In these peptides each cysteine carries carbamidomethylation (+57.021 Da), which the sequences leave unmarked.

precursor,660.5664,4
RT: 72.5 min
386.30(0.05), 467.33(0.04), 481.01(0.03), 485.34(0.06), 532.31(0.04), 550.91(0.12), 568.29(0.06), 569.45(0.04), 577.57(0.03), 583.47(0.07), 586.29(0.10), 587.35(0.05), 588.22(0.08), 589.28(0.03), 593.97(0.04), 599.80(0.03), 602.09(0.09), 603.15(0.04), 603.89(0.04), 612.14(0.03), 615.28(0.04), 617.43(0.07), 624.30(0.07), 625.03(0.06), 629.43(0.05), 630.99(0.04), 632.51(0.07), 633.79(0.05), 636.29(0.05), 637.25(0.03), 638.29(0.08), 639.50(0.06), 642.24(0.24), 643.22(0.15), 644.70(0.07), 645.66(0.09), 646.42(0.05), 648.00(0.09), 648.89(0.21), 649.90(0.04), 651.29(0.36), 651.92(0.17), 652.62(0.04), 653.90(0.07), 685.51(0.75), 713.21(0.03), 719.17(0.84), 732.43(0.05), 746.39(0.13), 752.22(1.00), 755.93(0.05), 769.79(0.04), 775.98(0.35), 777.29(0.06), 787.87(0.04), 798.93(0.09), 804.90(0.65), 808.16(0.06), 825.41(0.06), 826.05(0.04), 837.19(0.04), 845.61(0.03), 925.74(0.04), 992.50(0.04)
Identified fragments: 550.91 y14+++, 685.51 y18+++, 752.22 y20+++ +VT, 775.98 y21+++ +A, 804.90 y22+++ +S, 386.30 b5, 485.34 b6 +V, 586.29 b7 +T, 719.17 b15++ or y19+++
Top hit: GGISAVTGM[Oxidation]AEPEYGKDYIHSVADR
Match probability: 0.98
Elemental formula: C113H175N31O40S
Monoisotopic mass: 2638.2333 Da
Share of listed intensity explained: 51%
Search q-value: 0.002
Protein's organism: Saccharomyces cerevisiae
Measured neutral mass: 2638.236 Da

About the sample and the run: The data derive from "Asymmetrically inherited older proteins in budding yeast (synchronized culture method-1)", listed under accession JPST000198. The sample material stems from Saccharomyces cerevisiae. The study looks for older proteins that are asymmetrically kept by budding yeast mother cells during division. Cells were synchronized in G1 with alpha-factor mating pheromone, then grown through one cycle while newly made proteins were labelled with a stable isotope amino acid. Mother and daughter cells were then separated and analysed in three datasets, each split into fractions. Sample details: material: mother cells; treatment: alpha-factor synchronization; time: one cell cycle after G1 release; fraction: fraction 6. The peptides come from proteins digested with trypsin. Which instrument? LTQ Orbitrap. Fragment masses are of low resolution, good to about 0.5 m/z.